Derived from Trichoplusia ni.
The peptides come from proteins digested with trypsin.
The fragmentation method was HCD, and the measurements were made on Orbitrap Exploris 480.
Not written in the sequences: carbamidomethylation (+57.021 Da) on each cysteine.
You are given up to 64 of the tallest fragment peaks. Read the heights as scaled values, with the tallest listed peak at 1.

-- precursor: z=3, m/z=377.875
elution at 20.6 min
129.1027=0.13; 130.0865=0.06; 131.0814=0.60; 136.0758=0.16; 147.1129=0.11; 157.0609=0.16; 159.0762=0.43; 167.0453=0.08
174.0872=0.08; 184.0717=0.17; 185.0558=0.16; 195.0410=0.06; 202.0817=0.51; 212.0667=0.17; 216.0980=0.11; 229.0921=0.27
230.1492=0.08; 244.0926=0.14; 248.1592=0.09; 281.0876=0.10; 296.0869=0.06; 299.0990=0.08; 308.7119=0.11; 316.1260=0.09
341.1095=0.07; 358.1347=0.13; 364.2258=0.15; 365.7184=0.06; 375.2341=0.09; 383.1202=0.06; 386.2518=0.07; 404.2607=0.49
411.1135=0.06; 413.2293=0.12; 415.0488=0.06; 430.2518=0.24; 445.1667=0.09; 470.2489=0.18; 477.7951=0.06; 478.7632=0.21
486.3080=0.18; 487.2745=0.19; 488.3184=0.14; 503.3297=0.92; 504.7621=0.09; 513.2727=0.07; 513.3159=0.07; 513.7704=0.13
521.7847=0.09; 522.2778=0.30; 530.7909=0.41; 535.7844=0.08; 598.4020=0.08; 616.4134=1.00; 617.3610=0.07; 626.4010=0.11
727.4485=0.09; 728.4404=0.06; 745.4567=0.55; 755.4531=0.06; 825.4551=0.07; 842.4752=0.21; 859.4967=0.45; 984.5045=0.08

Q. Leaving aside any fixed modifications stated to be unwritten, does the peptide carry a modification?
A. Nope.

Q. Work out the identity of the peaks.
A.
147.1129  y1
248.1592  y2
404.2607  y3
503.3297  y4
616.4134  y5
308.7119  y5++
745.4567  y6
859.4967  y7
430.2518  y7++
487.2745  y8++
530.7909  y9++
159.0762  b2
129.1027  y1-H2O
130.0865  y1-NH3
230.1492  y2-H2O
386.2518  y3-H2O
486.3080  y4-NH3
598.4020  y5-H2O
727.4485  y6-H2O
364.2258  y6-H2O++
842.4752  y7-NH3
478.7632  y8-NH3++
521.7847  y9-H2O++
522.2778  y9-NH3++
131.0814  a2
174.0872  int. SN-CO
184.0717  int. SN-H2O
202.0817  int. SN
216.0980  int. NE-CO
229.0921  int. NN
244.0926  int. NE
316.1260  int. SNN
358.1347  int. NNE
445.1667  int. SNNE

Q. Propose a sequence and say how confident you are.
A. ASNNELVRTK
Certainty: 99%

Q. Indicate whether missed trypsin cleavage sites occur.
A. 1 skipped, after R8.

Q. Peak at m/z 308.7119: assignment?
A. The ion y5++ accounts for m/z 308.7119: the last 5 residues (LVRTK), charge 2+.

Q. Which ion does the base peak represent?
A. m/z 616.4134: y5, the last 5 residues (LVRTK), charge 1+.

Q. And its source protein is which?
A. 40S ribosomal protein S8 (LOC113492883, A0A7E5VDR6), residues 85 to 94; number of other genes with the same peptide: 1.